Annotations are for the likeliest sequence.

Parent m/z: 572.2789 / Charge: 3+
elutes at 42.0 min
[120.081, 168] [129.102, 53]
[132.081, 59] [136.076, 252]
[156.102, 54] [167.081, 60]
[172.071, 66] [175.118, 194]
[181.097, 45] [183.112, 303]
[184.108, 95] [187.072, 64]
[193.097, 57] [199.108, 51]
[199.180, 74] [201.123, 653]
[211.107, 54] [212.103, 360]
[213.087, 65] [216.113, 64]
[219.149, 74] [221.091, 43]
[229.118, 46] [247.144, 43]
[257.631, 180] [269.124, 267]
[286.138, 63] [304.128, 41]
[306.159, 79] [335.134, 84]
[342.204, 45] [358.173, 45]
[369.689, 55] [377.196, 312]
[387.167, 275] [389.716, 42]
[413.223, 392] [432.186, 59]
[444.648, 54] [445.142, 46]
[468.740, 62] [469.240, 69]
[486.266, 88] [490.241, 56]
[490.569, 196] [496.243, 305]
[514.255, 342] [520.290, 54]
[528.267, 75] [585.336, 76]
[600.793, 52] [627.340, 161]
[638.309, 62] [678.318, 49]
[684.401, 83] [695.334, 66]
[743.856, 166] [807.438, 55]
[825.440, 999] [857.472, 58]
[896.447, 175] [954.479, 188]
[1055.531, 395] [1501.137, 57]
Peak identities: 136.076 is immonium Y, 172.071 is internal-NG, 175.118 is y1, 181.097 is internal-PT-H2O, 184.108 is internal-PN-CO, 193.097 is internal-GY-CO, 199.108 is internal-PT, 201.123 is a2, 211.107 is b2-H2O, 212.103 is internal-PN, 221.091 is internal-GY, 229.118 is b2, 257.631 is y4²⁺, 269.124 is internal-PNG, 306.159 is y2, 335.134 is internal-NGY, 377.196 is y3, 413.223 is y7²⁺, 432.186 is internal-PNGY, 468.740 is y8-H2O²⁺, 469.240 is y8-H2O²⁺+i, 496.243 is y4-H2O, 514.255 is y4, 520.290 is internal-PTLHA, 528.267 is y9²⁺, 600.793 is y10-H2O²⁺, 627.340 is y5, 638.309 is y11²⁺, 695.334 is y12²⁺, 743.856 is y13²⁺, 825.440 is y7, 954.479 is y8, 1055.531 is y9
Suggested sequence: EVPNGYTEPTLHAMR (confidence 0.99)
Modifications: none; Elemental formula: C74H115N21O24S; Monoisotopic mass: 1713.8145 Da; Share of listed intensity explained: 70%; Cleavages seen: 11 of 14; Source protein: Malate synthase G (glcB, A0A2K8U9G9); Protein positions: 702-716; Species: Candidatus Thiodictyon; Observed mass: 1713.815 Da; Order not fixed by the main ion series: E1-V2, G5-Y6, P9-T10

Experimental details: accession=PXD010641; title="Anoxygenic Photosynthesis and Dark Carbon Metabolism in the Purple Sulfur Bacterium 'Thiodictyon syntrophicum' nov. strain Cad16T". The sample under study is from Candidatus Thiodictyon syntrophicum str. Cad16. Cleaved with trypsin. Acquisition details: instrument Q Exactive, fragmentation HCD.